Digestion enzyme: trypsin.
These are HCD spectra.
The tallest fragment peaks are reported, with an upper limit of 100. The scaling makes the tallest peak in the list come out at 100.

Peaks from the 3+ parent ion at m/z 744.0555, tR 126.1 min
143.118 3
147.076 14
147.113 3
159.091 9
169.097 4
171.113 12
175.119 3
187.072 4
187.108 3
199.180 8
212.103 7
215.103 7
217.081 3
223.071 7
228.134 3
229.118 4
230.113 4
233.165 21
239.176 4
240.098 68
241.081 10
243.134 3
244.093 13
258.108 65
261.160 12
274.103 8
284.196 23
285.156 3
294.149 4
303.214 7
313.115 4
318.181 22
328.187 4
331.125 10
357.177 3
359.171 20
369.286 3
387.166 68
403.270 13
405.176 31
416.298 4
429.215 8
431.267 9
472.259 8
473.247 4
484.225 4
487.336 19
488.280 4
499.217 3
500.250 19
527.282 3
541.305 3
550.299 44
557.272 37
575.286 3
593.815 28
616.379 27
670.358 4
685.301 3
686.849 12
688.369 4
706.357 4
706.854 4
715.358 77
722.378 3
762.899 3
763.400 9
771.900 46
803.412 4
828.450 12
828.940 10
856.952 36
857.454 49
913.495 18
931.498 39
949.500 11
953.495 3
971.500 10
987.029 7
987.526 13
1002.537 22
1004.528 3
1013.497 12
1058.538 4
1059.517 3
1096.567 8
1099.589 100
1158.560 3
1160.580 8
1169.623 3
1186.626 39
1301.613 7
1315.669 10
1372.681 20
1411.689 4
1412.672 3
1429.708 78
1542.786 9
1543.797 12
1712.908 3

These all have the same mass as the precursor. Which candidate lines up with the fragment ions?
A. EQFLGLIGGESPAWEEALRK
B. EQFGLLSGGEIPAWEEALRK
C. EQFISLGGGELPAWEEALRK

A

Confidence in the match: firm
Ions assigned:
- y(9), 1099.59
- y(13), 1429.71
- y(13)^2, 715.36
- b(3)-H2O, 387.17
- b(2)-H2O, 240.10
- b(2), 258.11
- y(16)^2+i, 857.45
- y(14)^2, 771.90
- y(9)^2, 550.30
- y(7), 931.50
- y(10), 1186.63
- b(5)-H2O, 557.27
- y(16)^2, 856.95
- b(3), 405.18
- y(10)^2, 593.82
- y(5), 616.38
- internal-LGL, 284.20
- y(8), 1002.54
- internal-FLG, 318.18
- internal-FL-CO, 233.17
- y(12), 1372.68
- y(4), 487.34
- b(4)-H2O, 500.25
- y(17)^2, 913.50
- internal-GGE, 244.09
- y(18)^2+i, 987.53
- y(14)+i, 1543.80
- y(15)^2, 828.45
- internal-LG, 171.11
- internal-FL, 261.16
- y(12)^2, 686.85
- internal-GGES, 331.13
- y(11), 1315.67
- b(2)-NH3, 241.08
- y(14), 1542.79
- internal-FLGL, 431.27
- W immonium, 159.09
- internal-GES, 274.10
- y(2), 303.21
- y(18)^2, 987.03
- b(6), 688.37
- y(3), 416.30
- a(2), 230.11
- b(6)-H2O, 670.36
- y(13)-NH3^2, 706.85
- internal-GE, 187.07
- internal-PA, 169.10
- y(13)-H2O, 1411.69
- y(13)-H2O^2, 706.36
- internal-IGGE, 357.18
- b(5), 575.29
- internal-LG-CO, 143.12
- internal-ES, 217.08
- y(13)-NH3, 1412.67
- internal-IGG, 228.13
- y(14)-H2O^2, 762.90
- y(1), 147.11
- y(16), 1712.91